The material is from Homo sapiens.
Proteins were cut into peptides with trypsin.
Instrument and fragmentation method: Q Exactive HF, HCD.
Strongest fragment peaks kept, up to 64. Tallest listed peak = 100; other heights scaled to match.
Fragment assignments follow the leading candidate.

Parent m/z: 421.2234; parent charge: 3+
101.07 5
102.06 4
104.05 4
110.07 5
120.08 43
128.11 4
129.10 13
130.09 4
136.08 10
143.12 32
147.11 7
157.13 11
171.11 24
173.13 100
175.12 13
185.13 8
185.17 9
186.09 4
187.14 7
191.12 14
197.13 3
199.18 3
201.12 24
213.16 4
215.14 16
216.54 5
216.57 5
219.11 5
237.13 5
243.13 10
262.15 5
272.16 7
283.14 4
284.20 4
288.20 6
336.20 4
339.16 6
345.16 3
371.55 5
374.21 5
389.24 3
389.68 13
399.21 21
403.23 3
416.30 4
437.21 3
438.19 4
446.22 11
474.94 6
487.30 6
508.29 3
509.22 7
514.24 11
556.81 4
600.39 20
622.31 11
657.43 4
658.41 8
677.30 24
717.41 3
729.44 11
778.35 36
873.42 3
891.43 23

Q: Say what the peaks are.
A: 175.12: y1 | 262.15: y2 | 399.21: y3 | 514.24: y4 | 677.30: y5 | 339.16: y5^2 | 778.35: y6 | 389.68: y6^2 | 891.43: y7 | 446.22: y7^2 | 201.12: b2 | 272.16: b3 | 873.42: y7-18 | 437.21: y7-18^2 | 173.13: a2 | 143.12: int AV-28 | 157.13: int LA-28 | 171.11: int AV | 185.13: int LA | 185.17: int VL-28 | 187.14: int LT-28 | 197.13: int LT-18 | 213.16: int VL | 215.14: int LT | 284.20: int LAV | 110.07: Imm-H | 136.08: Imm-Y

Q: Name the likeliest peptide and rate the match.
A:
1. SLAVLTYDHSR 99%